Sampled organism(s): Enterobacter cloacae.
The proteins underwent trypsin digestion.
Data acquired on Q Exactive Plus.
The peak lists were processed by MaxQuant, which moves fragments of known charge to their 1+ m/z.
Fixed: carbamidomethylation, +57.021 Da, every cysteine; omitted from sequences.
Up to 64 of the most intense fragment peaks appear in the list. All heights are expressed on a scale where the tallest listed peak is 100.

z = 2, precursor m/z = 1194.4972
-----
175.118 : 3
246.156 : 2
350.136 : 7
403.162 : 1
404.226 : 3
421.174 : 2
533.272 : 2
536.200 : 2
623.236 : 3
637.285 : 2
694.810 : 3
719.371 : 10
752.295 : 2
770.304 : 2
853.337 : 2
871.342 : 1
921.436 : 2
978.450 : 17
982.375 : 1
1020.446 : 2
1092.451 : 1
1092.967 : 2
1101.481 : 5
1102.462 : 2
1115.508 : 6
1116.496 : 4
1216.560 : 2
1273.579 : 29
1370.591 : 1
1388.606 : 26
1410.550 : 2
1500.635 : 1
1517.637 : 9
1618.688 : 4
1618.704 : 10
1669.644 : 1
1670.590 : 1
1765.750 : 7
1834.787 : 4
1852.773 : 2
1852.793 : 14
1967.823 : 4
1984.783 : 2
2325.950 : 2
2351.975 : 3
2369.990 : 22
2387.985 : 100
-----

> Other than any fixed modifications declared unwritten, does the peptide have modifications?
Yes, it has deamidation on N10.

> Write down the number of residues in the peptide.
The peptide is 23 residues long.

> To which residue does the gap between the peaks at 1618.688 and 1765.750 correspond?
Observed 147.062, residue mass 147.068, matched to phenylalanine (F).

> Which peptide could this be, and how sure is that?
{"ADYADSFTEN[Deamidated]GTHGSDSVESAAR": 0.99}

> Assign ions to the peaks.
175.118 y1, 246.156 y2, 404.226 y4, 533.272 y5, 719.371 y7, 921.436 y9, 978.450 y10, 1115.508 y11, 1216.560 y12, 1273.579 y13, 637.285 y13++, 1388.606 y14, 694.810 y14++, 1517.637 y15, 1618.688 y16, 1765.750 y17, 1852.793 y18, 1967.823 y19, 1101.481 y21++, 350.136 b3, 421.174 b4, 536.200 b5, 623.236 b6, 770.304 b7, 871.342 b8, 1410.550 b13, 1669.644 b16, 1984.783 b19, 1370.591 y14-H2O, 1500.635 y15-NH3, 1834.787 y18-H2O, 1092.451 y21-H2O++, 1092.967 y21-NH3++, 403.162 b4-H2O, 752.295 b7-H2O, 853.337 b8-H2O, 982.375 b9-H2O, 2387.985 prec

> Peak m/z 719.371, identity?
Peak m/z 719.371 -> y7: the last 7 residues (SVESAAR), charge 1+.

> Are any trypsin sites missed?
No missed sites.